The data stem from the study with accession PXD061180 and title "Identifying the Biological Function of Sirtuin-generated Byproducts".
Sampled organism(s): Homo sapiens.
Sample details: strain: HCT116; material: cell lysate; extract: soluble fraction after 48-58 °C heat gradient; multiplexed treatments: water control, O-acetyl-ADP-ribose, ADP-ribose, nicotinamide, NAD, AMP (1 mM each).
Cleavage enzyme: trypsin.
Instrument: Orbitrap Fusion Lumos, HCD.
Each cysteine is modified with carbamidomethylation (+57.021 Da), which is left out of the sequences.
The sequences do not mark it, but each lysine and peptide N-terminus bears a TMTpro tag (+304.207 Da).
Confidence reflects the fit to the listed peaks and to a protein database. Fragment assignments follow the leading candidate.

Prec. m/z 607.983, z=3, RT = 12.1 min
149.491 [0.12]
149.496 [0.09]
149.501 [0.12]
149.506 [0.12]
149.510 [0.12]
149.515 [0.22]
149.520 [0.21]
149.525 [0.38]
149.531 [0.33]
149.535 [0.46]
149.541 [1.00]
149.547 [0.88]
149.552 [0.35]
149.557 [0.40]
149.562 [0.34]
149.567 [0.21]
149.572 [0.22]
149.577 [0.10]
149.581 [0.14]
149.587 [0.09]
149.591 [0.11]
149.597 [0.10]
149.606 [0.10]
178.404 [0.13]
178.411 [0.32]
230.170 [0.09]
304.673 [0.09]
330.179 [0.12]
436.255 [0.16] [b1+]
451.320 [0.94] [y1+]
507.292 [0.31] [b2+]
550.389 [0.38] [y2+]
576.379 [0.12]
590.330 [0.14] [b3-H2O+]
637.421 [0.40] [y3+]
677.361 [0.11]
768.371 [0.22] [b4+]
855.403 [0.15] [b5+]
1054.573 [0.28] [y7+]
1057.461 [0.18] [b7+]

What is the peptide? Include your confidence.
1) MATCSSDQSVK	99%

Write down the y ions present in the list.
y1, y2, y3 and y7.